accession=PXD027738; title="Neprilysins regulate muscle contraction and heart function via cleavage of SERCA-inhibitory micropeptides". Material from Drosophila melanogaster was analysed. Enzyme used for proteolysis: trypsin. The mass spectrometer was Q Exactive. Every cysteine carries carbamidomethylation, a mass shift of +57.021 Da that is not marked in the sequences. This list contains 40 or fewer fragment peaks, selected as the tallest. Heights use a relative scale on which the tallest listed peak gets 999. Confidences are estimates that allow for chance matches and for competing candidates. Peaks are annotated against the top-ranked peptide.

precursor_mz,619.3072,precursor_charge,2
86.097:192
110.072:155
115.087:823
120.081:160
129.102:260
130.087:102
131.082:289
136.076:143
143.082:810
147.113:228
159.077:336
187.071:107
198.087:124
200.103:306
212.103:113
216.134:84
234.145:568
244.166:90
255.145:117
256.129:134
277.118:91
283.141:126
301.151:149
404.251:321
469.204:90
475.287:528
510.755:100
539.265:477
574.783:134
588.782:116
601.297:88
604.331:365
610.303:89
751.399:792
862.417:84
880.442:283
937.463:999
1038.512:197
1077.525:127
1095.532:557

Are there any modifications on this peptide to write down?
No modifications to list.

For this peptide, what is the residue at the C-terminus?
Lysine [K].

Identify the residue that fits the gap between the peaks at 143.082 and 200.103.
The separation is 57.021, consistent with glycine (G) at residue mass 57.021.

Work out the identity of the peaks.
y9	937.463
a2	115.087
b2	143.082
y7	751.399
y2	234.145
y11	1095.532
y5	475.287
y11-H2O^2+	539.265
y6	604.331
int(GT)	159.077
y4	404.251
b3	200.103
int(GT-CO)	131.082
y8	880.442
y1-H2O	129.102
y1	147.113
y10	1038.512
imm L/I	86.097
imm F	120.081
b4	301.151
y12-H2O^2+	574.783
y11-H2O	1077.525
b4-H2O	283.141
int(GE)	187.071
y1-NH3	130.087
y10-H2O^2+	510.755
int(EF)	277.118
b6-H2O	469.204
precursor-H2O^2+	610.303
y2-H2O	216.134

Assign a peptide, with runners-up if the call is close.
AAGTGEFEAGISK (prob. 0.99)

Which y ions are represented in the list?
y1, y2, y4, y5, y6, y7, y8, y9, y10 and y11.